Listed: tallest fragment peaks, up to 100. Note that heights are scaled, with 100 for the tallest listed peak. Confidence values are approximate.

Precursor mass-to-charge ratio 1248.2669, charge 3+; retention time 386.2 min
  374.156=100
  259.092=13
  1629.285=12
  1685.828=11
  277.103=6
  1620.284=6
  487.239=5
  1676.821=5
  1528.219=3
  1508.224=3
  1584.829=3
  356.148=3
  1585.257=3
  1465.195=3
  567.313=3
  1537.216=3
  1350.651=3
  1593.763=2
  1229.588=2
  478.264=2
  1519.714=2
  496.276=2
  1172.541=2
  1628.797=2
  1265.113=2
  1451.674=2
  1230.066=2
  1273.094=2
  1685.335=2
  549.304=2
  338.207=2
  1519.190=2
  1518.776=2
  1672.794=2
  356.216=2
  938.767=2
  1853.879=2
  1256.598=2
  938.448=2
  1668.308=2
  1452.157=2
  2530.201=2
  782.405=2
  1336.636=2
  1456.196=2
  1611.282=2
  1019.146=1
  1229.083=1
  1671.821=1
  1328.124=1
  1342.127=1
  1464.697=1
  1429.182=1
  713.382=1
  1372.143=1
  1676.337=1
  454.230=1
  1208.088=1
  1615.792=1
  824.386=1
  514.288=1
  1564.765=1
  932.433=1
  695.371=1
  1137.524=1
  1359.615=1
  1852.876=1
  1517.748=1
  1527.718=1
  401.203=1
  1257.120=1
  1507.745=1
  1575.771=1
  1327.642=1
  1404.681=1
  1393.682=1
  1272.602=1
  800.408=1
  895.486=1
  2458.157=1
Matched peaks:
277.103  y2 +EE
374.156  y3 +P
487.239  y4 +I
1256.598  y23 2+
356.216  b3 +EIL
514.288  b5 +GT
713.382  b7 +AQ
800.408  b8 +S
1852.876  b17
1265.113  b23 2+
1464.697  b27 2+
1628.797  b31 2+
1685.335  b32 2+ +I
259.092  y2-H2O
356.148  y3-H2O
338.207  b3-H2O
496.276  b5-H2O
567.313  b6-H2O
695.371  b7-H2O
782.405  b8-H2O
895.486  b9-H2O
1456.196  b27-NH3 2+
1527.718  b29-H2O 2+
1528.219  b29-NH3 2+
1620.284  b31-NH3 2+
1676.337  b32-H2O 2+
1676.821  b32-NH3 2+
1465.195  b27 2+ M+1
1853.879  b17 M+1
Peptide call: EILGTAQSLGC[Carbamidomethyl]TVEQQHPHDVIDGINDGSIAIPEE
Estimated confidence: 90%
Modified residues: carbamidomethylation on C11
Precursor mass error: -0.1 ppm
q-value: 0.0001
From protein: Large ribosomal subunit protein uL11 (TRIADDRAFT_63074, B3RKQ0)
Position in protein: 131-165
Precursor neutral mass: 3741.779 Da
Order not fixed by the main ion series: E1-L3, G4-T5, A6-Q7, L9-T12, V13-H17, P18-D23, G24-D27, G28-A31

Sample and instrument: Material from Trichoplax sp. H2 was analysed. Experimental condition: material: whole animals. enzyme=trypsin. MS/MS on Q Exactive, fragmentation by HCD.